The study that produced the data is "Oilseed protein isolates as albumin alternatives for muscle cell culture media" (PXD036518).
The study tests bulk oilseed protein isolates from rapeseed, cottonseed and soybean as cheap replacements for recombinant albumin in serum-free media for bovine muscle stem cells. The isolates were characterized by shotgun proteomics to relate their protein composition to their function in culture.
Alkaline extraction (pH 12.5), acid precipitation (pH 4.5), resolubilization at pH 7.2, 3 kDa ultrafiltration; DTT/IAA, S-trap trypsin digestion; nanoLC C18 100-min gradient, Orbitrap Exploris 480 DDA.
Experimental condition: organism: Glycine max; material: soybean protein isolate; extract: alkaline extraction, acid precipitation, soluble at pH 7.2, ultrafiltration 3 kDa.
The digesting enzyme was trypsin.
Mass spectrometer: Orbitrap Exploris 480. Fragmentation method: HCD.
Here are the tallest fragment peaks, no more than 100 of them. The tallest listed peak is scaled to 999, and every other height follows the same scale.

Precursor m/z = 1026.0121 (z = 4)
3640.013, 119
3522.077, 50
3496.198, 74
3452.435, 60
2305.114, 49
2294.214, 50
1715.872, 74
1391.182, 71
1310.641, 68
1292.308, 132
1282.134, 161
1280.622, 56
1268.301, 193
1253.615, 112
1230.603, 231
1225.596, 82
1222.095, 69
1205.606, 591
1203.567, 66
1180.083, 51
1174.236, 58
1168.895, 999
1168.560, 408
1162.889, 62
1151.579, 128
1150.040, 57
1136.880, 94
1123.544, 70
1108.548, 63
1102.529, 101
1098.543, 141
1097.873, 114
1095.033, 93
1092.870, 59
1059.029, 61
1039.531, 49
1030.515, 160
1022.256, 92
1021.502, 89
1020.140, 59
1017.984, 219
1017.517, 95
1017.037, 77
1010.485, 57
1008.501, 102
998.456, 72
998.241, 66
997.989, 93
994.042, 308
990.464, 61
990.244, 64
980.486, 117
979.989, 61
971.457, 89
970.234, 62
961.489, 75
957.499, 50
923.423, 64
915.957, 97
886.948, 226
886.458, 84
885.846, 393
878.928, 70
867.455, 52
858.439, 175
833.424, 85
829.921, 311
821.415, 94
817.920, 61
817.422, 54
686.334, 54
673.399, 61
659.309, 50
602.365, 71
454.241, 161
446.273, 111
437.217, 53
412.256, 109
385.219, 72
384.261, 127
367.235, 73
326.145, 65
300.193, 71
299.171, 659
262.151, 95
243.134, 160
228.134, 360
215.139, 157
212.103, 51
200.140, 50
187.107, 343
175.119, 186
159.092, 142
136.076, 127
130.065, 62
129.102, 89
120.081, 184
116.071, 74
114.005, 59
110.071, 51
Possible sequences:
  LNALK(cm)PDNRIESEGGFIETWNPNNKPFQC(cam)AGVALSR, probability 65%
Peak assignments:
y1: 175.119
y2: 262.151
y4: 446.273
y6: 602.365
y7: 673.399
y8: 833.424
y9: 961.489
y10: 1108.548
y11: 1205.606
y15^2: 829.921
y16^2: 886.948
y17^2: 979.989
y18^2: 1030.515
y19^2: 1095.033
y20^2: 1151.579
y22^2: 1253.615
y23^2: 1282.134
y29^3: 1097.873
y31^3: 1168.560
y32^3: 1230.603
y33^3: 1268.301
b2: 228.134
b3: 299.171
b4: 412.256
b18^2: 1021.502
b21^2: 1222.095
b34^3: 1280.622
y15-NH3^2: 821.415
y17-NH3^2: 971.457
b15-H2O^2: 817.920
a2: 200.140
a4: 384.261
internal NP: 212.103
internal IE-CO: 215.139
internal IE: 243.134
internal LK(cm): 300.193
internal NPN: 326.145
internal PNNK: 454.241
immonium F: 120.081
immonium W: 159.092
y17^2 isotope: 980.486
y31^3 isotope: 1168.895